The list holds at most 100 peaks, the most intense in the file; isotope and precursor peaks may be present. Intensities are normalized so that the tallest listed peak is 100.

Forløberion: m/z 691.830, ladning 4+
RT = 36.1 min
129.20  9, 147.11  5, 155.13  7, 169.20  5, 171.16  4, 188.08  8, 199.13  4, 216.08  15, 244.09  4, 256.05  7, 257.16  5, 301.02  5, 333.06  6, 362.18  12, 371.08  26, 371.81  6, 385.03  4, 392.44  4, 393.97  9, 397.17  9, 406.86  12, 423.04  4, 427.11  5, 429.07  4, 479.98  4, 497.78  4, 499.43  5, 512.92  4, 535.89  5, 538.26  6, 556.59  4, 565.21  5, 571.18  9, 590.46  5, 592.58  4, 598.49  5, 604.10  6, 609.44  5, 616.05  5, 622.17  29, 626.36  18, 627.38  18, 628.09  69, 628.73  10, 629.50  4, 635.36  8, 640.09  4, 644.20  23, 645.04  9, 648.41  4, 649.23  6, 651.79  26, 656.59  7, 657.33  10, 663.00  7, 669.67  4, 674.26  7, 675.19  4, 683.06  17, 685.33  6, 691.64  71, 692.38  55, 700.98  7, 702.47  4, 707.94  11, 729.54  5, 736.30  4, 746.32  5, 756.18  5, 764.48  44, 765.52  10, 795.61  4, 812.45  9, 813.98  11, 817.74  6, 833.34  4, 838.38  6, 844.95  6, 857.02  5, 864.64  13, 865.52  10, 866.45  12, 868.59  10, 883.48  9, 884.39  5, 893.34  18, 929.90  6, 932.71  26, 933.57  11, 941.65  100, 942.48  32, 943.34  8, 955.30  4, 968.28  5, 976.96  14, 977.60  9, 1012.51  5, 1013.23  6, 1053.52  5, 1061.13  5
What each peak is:
147.11 y1 +K
333.06 y3 +GE
702.47 y6 +QKL
764.48 y15^2
813.98 y16^2 +V
864.64 y17^2 +T
893.34 y18^2 +G
941.65 y19^2 +P
628.09 y19^3
976.96 y20^2 +A
651.79 y20^3
1012.51 y21^2 +A
1061.13 y22^2 +P
707.94 y22^3
216.08 b2 +NT
644.20 b7
812.45 b9 +PA
406.86 b9^2
883.48 b10 +A
129.20 y1-H2O
866.45 b10-NH3
868.59 b20-H2O^2
188.08 a2
645.04 b7 13C
884.39 b10 13C
Peptide call: NTAGGDQPAAPGTVGAMN[+0.9840]AAGHDQKLGEK
Estimated confidence: leaning
Close rivals: NTAGGDQPAAPGTVGAMNAAGHDQ[+0.9840]KLGEK, doubtful
Localization is not certain.

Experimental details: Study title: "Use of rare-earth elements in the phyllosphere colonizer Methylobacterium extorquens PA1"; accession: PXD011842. Species: Methylorubrum extorquens PA1. The digest was prepared with trypsin. Fragmentation by HCD; spectra measured on Orbitrap Fusion. Fragment tolerance: 0.5 m/z.